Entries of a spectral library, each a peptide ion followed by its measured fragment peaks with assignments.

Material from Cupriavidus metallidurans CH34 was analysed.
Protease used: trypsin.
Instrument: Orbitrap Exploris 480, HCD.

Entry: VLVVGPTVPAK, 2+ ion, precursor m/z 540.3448
115.0864,12%;
120.0806,100%;
122.0808,12%;
127.0869,9%;
129.1022,37% = y1-H2O+;
130.0860,15% = y1-NH3+;
133.0605,10%;
136.0755,33%;
147.1125,21% = y1+;
155.0816,8%;
157.1336,8%;
159.0765,15%;
169.1338,7%;
171.1490,17%;
173.0553,12%;
173.0923,7%;
173.1283,36%;
175.1190,38%;
183.1487,8%;
185.1645,71% = a2+;
187.0710,11%;
187.1442,9%;
190.0825,9%;
199.1442,9%;
199.1803,36%;
201.0864,7%;
201.1231,26% = y2-NH3+;
213.1594,81% = b2+;
219.1504,7%;
221.1280,29%;
233.1643,11%;
237.1232,16%;
238.1221,9%;
253.0937,7%;
261.1584,8%;
267.1498,9%;
272.1666,12%;
300.1557,15%;
302.1503,7%;
312.2286,15% = b3+;
315.2022,60% = y3+;
337.1874,11%;
436.2558,7%;
499.3011,14%;
527.2943,10%;
547.2701,7%;
612.3757,11% = y6+;
613.3430,14%;
614.3319,9%;
640.3466,7%;
658.4064,7%;
669.3932,34% = y7+;
694.3204,12%;
742.3804,15%;
768.4595,20% = y8+;
787.3566,8%;
807.3991,7%;
814.5010,13%;
830.4360,16%;
867.5320,12% = y9+;
878.4481,14%;
879.4421,24%;
921.4847,8%;
994.4706,20%
Estimated confidence: secure

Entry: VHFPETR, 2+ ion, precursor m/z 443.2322
101.0708,3%;
102.0550,5% = imm(E);
110.0611,2%;
110.0711,70% = imm(H);
112.0867,3% = imm(R-NH3);
116.0705,3%;
120.0806,12% = imm(F);
129.1023,10%;
130.0864,6%;
133.0436,2%;
136.0753,13%;
138.0665,5%;
143.1180,7%;
147.1128,11%;
155.0812,4%;
158.0925,4% = y1-NH3+;
164.1181,11%;
166.0609,57%;
171.1132,2%;
175.1190,18% = y1+;
183.0764,5%;
183.1129,2%;
185.1652,2%;
187.1447,2%;
193.1451,2%;
197.1279,4%;
200.1022,3%;
201.1242,2%;
209.1392,26% = a2+;
212.1189,3%;
215.1394,3%;
217.1334,3%;
220.1075,40%;
227.1027,4% = internal PE;
232.1395,2%;
237.1342,94% = b2+;
241.1191,3%;
257.1384,27% = internal HF-CO;
259.1400,8% = y2-NH3+;
272.1599,2%;
276.1665,52% = y2+;
284.1248,2%;
285.1342,27% = internal HF;
311.1719,2%;
312.1201,3%;
312.1711,2%;
328.1519,3% = internal PET;
346.2093,7%;
354.1525,2%;
366.1937,4% = b3-H2O+;
370.1741,3%;
384.2031,27% = b3+;
388.2343,2%;
393.6972,22% = y6++;
459.2905,3%;
460.2971,3%;
485.2348,7% = y4-NH3+;
502.2613,100% = y4+;
535.3068,2%;
573.3796,2%;
631.3130,4% = y5-H2O+;
632.3060,11% = y5-NH3+;
649.3291,95% = y5+;
786.3846,6% = y6+
Estimated confidence: secure

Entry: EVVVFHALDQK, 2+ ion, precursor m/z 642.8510
136.0756,55%;
143.1178,16%;
147.1126,27% = y1+;
152.3331,11%;
152.9956,11%;
155.0816,13%;
171.1116,14%;
171.1486,14% = internal VV-CO;
173.0933,15%;
175.1189,34%;
183.1127,29%;
187.1429,12%;
199.1428,13% = internal VV;
201.1230,100% = a2+;
211.1086,15% = b2-H2O+;
213.0854,13%;
229.1176,80% = b2+;
244.1294,14%;
257.1612,15% = y2-H2O+;
258.1447,35% = y2-NH3+;
264.3296,12%;
275.1724,18% = y2+;
280.7044,10%;
285.1354,21% = internal FH;
310.1772,22% = b3-H2O+;
328.1866,31% = b3+;
356.1683,20% = internal FHA;
430.2322,16%;
437.2112,23% = internal HALD;
455.2436,13%;
554.3093,19%;
574.3215,26% = b5+;
584.2864,24%;
634.1876,13%;
693.3572,12% = y6-H2O+;
711.3784,49% = b6+;
712.3656,13%;
782.4182,19% = b7+;
802.3740,13%;
858.4464,63% = y7+;
900.4698,20%;
957.5161,31% = y8+;
992.5120,14% = b9-H2O+;
1010.5461,15%;
1056.5719,14% = y9+
Estimated confidence: secure

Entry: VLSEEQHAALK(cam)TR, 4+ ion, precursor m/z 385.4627
154.0496,16%;
171.0759,20%;
173.1294,26%;
175.1190,36% = y1+;
185.1646,67% = a2+;
189.0863,71% = internal SE-CO;
196.9317,11%;
209.1044,15% = internal HA;
213.1581,17% = b2+;
217.0818,37% = internal SE;
224.7126,10%;
233.1615,13%;
240.0977,16%;
246.1518,11%;
276.1657,27% = y2+;
427.2540,71% = y7++;
461.2814,28% = y3+;
482.2789,18% = y8-H2O++;
482.7736,37% = y8-NH3++;
483.2828,19%;
546.7979,28% = y9-H2O++;
555.8053,22% = y9++;
574.3683,27% = y4+;
586.9491,14%;
611.3275,20% = y10-H2O++;
620.8243,20%;
645.3993,81% = y5+;
655.8327,12%;
663.8455,52% = y11++;
716.4387,100% = y6+;
853.5073,58% = y7+;
948.9651,13%
Estimated confidence: probable

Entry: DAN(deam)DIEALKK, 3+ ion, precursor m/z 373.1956
124.0392,4%;
129.1021,61% = y1-H2O+;
130.0501,4%;
130.0862,8% = y1-NH3+;
141.0657,20%;
141.0786,2%;
142.0496,5%;
147.1127,16% = y1+;
157.0598,1%;
157.1333,1%;
158.0445,12%;
159.0761,100% = a2+;
159.1122,24%;
169.0609,3% = b2-H2O+;
173.0918,2% = internal EA-CO;
175.1182,1%;
185.0552,12%;
187.0713,20% = b2+;
187.1067,10%;
201.0871,5% = internal EA;
201.1229,18% = internal DI-CO;
203.0654,9% = internal N(deam)D-CO;
215.1394,4% = internal IE-CO;
229.1180,3% = internal DI;
230.1672,5% = y4++;
231.0608,18% = internal N(deam)D;
242.1862,8% = internal LK;
243.1339,7% = internal IE;
257.1975,4% = y2-H2O+;
258.1457,2%;
258.1784,2% = y2-NH3+;
275.2071,22% = y2+;
280.1288,2%;
285.6834,6% = y5-H2O++;
294.0733,2%;
298.1384,5%;
302.0988,4% = b3+;
314.1712,10% = internal IEA;
316.1503,3%;
332.1796,3%;
338.1804,2%;
340.0753,2%;
344.1456,4% = internal N(deam)DI;
351.2313,9% = y6++;
358.1599,2% = internal DIE;
369.1782,1%;
382.0910,3%;
388.2905,9% = y3+;
408.7462,6% = y7++;
417.1248,2% = b4+;
429.1990,2% = internal DIEA;
457.7451,2% = y8-NH3++;
459.3278,25% = y4+;
466.2583,7% = y8++;
473.1937,2%;
530.2090,2% = b5+;
544.2275,2%;
570.3601,9% = y5-H2O+;
588.3696,31% = y5+;
590.3655,2%;
701.4523,17% = y6+;
703.4505,1%;
816.4823,7% = y7+;
931.5111,2% = y8+
Estimated confidence: secure